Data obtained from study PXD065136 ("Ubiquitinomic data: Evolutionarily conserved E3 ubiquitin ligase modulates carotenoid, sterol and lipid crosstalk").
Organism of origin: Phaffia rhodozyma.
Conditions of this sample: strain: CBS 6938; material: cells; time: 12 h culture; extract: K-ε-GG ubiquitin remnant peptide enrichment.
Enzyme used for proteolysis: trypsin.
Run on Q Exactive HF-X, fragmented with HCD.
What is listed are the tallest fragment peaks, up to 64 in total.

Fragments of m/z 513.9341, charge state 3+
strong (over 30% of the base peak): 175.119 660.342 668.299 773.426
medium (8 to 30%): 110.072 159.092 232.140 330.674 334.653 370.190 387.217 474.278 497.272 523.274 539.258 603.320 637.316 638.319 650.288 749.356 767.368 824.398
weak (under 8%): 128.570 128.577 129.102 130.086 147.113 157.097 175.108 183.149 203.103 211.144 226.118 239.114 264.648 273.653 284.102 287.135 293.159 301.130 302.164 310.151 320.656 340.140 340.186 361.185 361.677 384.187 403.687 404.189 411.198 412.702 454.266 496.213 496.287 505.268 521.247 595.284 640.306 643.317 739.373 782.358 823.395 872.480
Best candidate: ATHTQEVLGEK[GG]GR (99%)
Molecular formula: C63H106N22O23
Theoretical neutral mass: 1538.7801 Da
Precursor mass error: +0.2 ppm
Matched intensity: 63%
Bonds covered: 10 of 12
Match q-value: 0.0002
Source protein: 40S ribosomal protein S3 (A0A0F7SFI7)
Protein positions: 56-68
Protein's organism: Phaffia rhodozyma
Peaks accounted for: 175.12 y1, 232.14 y2, 474.28 y3, 603.32 y4, 302.16 y4(2+), 660.34 y5, 330.67 y5(2+), 773.43 y6, 387.22 y6(2+), 310.15 b3, 411.20 b4, 539.26 b5, 668.30 b6, 334.65 b6(2+), 767.37 b7, 384.19 b7(2+), 293.16 y4-H2O(2+), 643.32 y5-NH3, 521.25 b5-H2O, 650.29 b6-H2O, 749.36 b7-H2O, 640.31 a6, 739.37 a7, 239.11 TH internal, 496.21 HTQE internal, 110.07 immonium H